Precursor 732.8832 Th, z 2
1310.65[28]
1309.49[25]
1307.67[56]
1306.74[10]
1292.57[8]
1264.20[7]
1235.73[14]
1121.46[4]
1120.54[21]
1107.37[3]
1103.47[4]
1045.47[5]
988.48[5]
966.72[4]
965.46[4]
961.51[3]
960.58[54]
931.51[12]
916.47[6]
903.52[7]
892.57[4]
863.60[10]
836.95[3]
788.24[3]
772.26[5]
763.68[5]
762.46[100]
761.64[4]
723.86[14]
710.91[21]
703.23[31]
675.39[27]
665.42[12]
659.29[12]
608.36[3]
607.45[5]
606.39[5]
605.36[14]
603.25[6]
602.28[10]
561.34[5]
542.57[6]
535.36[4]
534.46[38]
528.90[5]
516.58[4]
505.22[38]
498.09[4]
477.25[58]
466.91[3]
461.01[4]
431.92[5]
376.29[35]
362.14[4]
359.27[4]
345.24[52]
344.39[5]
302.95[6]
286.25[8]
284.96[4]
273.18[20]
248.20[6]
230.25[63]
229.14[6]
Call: [+229.1629]-DC[+57.0215]PTPMGTK[+229.1629], firm
Elemental formula: C56[13C]8H107N13[15N]2O19S2
Monoisotopic mass: 1463.7518 Da
Precursor error: +0.0 ppm
Cleavages seen: 8 of 8
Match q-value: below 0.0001
From protein: Prostaglandin G/H synthase 1 (Ptgs1, P22437)
Order not fixed by the main ion series: none
Fragment annotation: [(376.29, "y1"), (534.46, "y3"), (665.42, "y4"), (762.46, "y5"), (863.60, "y6"), (960.58, "y7"), (1120.54, "y8"), (345.24, "b1"), (505.22, "b2"), (602.28, "b3"), (703.23, "b4"), (931.51, "b6"), (988.48, "b7"), (359.27, "y1-NH3"), (1103.47, "y8-NH3"), (675.39, "a4"), (903.52, "a6"), (477.25, "a2 or y2"), (723.86, "precursor-H2O++"), (535.36, "y3 iso1"), (961.51, "y7 iso1"), (1121.46, "y8 iso1")]

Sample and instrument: The analysed material came from Mus musculus. The protein sample was treated with trypsin for digestion. What were the spectra measured on? Orbitrap Eclipse. The fragment scans are low resolution (about ±0.5 m/z).